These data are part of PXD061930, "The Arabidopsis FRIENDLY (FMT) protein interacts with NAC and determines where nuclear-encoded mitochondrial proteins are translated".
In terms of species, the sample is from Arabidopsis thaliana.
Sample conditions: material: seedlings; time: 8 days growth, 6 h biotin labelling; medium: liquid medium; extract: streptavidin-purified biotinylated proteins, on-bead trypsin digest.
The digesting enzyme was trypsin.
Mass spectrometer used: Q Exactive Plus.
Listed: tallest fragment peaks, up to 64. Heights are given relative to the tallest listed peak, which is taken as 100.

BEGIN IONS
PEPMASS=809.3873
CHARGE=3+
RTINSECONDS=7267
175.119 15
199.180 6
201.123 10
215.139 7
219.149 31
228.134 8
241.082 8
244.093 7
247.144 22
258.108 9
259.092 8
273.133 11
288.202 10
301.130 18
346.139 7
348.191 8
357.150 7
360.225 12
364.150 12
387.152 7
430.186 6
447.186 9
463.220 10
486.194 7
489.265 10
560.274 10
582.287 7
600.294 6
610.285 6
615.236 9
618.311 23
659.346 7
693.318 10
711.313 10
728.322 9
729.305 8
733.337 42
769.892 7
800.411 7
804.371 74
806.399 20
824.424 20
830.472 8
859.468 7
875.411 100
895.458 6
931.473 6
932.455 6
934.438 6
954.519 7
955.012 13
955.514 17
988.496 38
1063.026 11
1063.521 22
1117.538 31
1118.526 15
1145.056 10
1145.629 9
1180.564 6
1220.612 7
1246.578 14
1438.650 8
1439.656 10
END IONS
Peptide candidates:
1. VFTDFTLGGNQEEIAADEENVK (confidence 99%)
Theoretical neutral mass: 2425.1285 Da
Precursor error: +4.8 ppm
Explained intensity: 63%
Cleavages seen: 14 of 21
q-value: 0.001
Observed mass: 2425.140 Da
Peak identities: 360.225 y3; 489.265 y4; 618.311 y5; 733.337 y6; 804.371 y7; 875.411 y8; 988.496 y9; 1117.538 y10; 1246.578 y11; 247.144 b2; 348.191 b3; 463.220 b4; 610.285 b5; 824.424 b7; 1180.564 b11; 1438.650 b13; 600.294 y5-H2O; 693.318 b6-H2O; 219.149 a2; 215.139 int. TL; 228.134 int. LGG; 241.082 int. EE-H2O; 244.093 int. EN; 258.108 int. QE; 259.092 int. EE; 346.139 int. FTD-H2O; 357.150 int. GGNQ; 364.150 int. FTD; 387.152 int. QEE; 1439.656 b13 iso1